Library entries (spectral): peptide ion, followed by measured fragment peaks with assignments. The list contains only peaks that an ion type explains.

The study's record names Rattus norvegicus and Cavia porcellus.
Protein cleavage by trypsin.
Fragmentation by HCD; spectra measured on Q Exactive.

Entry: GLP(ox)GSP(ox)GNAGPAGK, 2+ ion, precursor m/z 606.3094
84.0816	59	imm. K-NH3
86.0972	70	imm. L/I
87.0562	8	imm. N
129.1030	100	y1-H2O
130.0871	33	y1-NH3
143.1185	55	a2
147.1136	41	y1
171.1135	8	b2
186.1242	16	y2-H2O
204.1354	38	y2
240.0985	43	int P(ox)GS-H2O
258.1094	70	int P(ox)GS
285.1203	11	int P(ox)GN
372.2255	34	y4
392.7037	21	y9 2+
427.2132	12	y10-H2O 2+
429.2469	40	y5
500.2881	26	y6
521.2543	20	y12 2+
614.3257	20	y7
671.3459	20	y8
784.3995	78	y9
871.4225	9	y10
872.4244	10	y10 isotope
928.4496	18	y11
P(correct): 90%

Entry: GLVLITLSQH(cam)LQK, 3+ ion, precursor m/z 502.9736
110.0719	20	imm. H
129.1028	33	y1-H2O
130.0869	15	y1-NH3
143.1184	100	a2
147.1133	17	y1
171.1133	44	b2
258.1457	8	y2-NH3
270.1820	24	b3
310.2132	11	int LIT-H2O
328.2250	6	int LIT
388.2565	5	y3
392.1674	5	int SQH(cam)-H2O
399.2198	6	y6 2+
410.1793	13	int SQH(cam)
506.2888	6	y8 2+
523.2642	13	int LSQH(cam)
582.3385	13	y4
710.4003	5	y5
797.4277	29	y6
910.5141	13	y7
1011.5624	17	y8
P(correct): 90%